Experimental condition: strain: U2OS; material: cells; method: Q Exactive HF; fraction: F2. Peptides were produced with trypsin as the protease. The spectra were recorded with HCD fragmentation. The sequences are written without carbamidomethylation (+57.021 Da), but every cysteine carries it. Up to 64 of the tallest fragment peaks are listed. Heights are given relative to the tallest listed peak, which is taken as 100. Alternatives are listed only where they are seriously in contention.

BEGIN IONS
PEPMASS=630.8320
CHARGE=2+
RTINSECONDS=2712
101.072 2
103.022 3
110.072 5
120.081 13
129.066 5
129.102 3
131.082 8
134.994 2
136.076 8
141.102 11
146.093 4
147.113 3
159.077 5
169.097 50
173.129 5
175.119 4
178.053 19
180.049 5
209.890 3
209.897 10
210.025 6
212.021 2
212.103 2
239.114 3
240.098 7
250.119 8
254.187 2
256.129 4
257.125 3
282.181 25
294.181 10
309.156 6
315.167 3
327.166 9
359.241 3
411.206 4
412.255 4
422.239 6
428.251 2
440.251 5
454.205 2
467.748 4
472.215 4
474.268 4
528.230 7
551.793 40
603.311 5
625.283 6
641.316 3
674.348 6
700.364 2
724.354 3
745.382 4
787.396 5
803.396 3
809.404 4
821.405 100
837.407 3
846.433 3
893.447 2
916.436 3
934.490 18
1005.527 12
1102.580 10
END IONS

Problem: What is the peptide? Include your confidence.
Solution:
- SAPALPVSEDFK, 0.99

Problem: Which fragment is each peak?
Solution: y7 821.405, int AP 169.097, y10++ 551.793, int PAL 282.181, y8 934.490, immonium F 120.081, y9 1005.527, int AP-CO 141.102, y10 1102.580, y2 294.181, b4 327.166, a2 131.082, int PVSED 528.230, b4-H2O 309.156, b5-H2O 422.239, y5 625.283, b2 159.077, b5 440.251, y7++ 411.206, y8++ 467.748, b3 256.129, a5 412.255, y1-H2O 129.102, y7-H2O 803.396, y1 147.113, y6 724.354

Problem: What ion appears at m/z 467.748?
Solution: m/z 467.748: y8++, the last 8 residues (LPVSEDFK), charge 2+.

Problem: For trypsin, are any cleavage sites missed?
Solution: Missed cleavages: none.

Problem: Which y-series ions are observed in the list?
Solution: y1, y2, y5, y6, y7, y8, y9 and y10.